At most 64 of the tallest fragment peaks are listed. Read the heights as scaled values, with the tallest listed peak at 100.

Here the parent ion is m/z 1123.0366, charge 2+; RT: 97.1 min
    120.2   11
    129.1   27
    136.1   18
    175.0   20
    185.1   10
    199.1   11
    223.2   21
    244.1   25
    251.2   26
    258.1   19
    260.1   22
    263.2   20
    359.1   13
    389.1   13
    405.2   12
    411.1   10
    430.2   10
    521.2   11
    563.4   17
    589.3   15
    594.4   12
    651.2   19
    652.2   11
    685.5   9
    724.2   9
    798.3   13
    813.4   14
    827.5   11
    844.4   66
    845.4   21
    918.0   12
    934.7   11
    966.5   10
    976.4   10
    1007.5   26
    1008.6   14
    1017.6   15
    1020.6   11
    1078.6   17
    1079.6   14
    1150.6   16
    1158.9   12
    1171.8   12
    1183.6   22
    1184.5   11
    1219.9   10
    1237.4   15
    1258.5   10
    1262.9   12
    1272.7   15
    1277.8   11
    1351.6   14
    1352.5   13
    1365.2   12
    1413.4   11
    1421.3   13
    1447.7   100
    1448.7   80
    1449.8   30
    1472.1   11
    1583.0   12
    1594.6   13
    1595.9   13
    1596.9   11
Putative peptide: DFMQEFPNSAAYPAISSITR
Probability: 0.90
Modified residues: none
Molecular formula: C100H149N25O32S
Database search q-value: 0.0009
From protein: Nucleotide-binding protein 2 (NUBP2, A0A974C0P8)
Location: 241-260
Protein's organism: Xenopus laevis
Marked peaks: [(1447.7, "y14"), (1448.7, "y14 isotope"), (844.4, "y8"), (1007.5, "y9"), (845.4, "y8 isotope"), (263.2, "b2"), (175.0, "y1"), (651.2, "b5"), (258.1, "y2-H2O"), (136.1, "imm(Y)"), (563.4, "y5"), (1078.6, "y10"), (1079.6, "y10 isotope"), (1008.6, "y9 isotope"), (389.1, "y3"), (798.3, "b6"), (120.2, "imm(F)"), (827.5, "y8-NH3"), (652.2, "b5 isotope")]

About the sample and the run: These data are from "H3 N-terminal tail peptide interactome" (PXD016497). Species: Xenopus laevis. Streptavidin beads carrying biotinylated H3.3 tail peptides incubated with interphase or mitotic egg extracts, washed, on-bead trypsin/LysC digestion, C18 StageTip desalting; RSLCnano nanoLC coupled to an Orbitrap Fusion Tribrid; Sequest HF search (Proteome Discoverer). The sample: material: egg extract; extract: biotinylated H3.3 N-terminal tail peptide pull-down, streptavidin beads. Proteolysis was carried out with trypsin. How were the ions fragmented? By HCD. MS2 resolution: low (0.5 m/z tolerance).